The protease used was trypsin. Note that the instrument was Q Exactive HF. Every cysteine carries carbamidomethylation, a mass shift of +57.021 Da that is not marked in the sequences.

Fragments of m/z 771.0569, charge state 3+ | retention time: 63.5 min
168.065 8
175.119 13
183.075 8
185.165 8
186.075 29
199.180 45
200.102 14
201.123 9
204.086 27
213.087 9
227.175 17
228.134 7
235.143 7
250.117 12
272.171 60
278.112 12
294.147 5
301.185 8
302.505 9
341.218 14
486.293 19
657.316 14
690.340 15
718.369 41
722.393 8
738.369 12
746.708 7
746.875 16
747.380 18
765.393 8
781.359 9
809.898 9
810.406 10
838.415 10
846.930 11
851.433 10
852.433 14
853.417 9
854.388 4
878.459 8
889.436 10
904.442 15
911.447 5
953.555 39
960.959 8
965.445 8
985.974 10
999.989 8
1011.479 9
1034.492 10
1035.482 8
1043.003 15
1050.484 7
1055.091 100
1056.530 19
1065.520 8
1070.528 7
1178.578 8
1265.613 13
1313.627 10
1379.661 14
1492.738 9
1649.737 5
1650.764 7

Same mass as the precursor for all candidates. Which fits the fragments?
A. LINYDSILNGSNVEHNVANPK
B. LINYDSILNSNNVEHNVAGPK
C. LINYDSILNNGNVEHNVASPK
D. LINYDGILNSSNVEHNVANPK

LINYDSILNSNNVEHNVAGPK (B).

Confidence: probable, 90%
Fragment assignments: 199.180 (a2), 747.380 (y14^2+ isotope), 227.175 (b2), 746.875 (y14^2+), 1043.003 (y19^2+), 904.442 (y17^2+), 690.340 (y13^2+), 1379.661 (y13), 341.218 (b3), 1265.613 (y12), 738.369 (y14-NH3^2+), 846.930 (y16^2+), 985.974 (y18^2+), 851.433 (y8), 838.415 (y16-NH3^2+), 1034.492 (b19^2+), 1492.738 (y14), 765.393 (parent-NH3^3+), 722.393 (y7), 301.185 (y3), 1178.578 (y11), 228.134 (int. VAG)